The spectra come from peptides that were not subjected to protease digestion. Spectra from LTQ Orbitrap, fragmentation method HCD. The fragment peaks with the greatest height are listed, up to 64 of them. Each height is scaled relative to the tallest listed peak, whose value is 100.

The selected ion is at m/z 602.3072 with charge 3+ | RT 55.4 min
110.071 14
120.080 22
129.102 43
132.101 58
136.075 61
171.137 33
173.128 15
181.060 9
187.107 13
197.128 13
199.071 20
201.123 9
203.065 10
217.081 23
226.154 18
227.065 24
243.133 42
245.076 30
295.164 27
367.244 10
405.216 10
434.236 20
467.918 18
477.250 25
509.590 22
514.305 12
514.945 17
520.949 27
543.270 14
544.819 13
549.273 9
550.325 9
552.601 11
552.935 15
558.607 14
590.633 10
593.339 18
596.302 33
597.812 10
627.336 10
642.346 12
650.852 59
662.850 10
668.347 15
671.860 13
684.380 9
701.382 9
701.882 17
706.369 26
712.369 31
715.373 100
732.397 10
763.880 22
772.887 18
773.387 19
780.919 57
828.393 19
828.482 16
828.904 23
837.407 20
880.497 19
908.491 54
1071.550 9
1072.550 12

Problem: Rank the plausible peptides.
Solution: EDPKFREAVKAASDEL
Posterior probability: 99%
Alternatives: none in contention

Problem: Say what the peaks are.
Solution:
- F immonium, 120.080
- y1, 132.101
- internal-SD, 203.065
- a2, 217.081
- internal-PK, 226.154
- b2-H2O, 227.065
- y2-H2O, 243.133
- b2, 245.076
- y14^3, 520.949
- parent-H2O^3, 596.302
- b11-H2O^2, 627.336
- b12-H2O^2, 662.850
- y12^2, 668.347
- b12^2, 671.860
- b13-H2O^2, 706.369
- b13^2, 715.373
- y13^2, 732.397
- b14-H2O^2, 763.880
- b14^2, 772.887
- b6, 773.387
- y14^2, 780.919
- b15^2, 837.407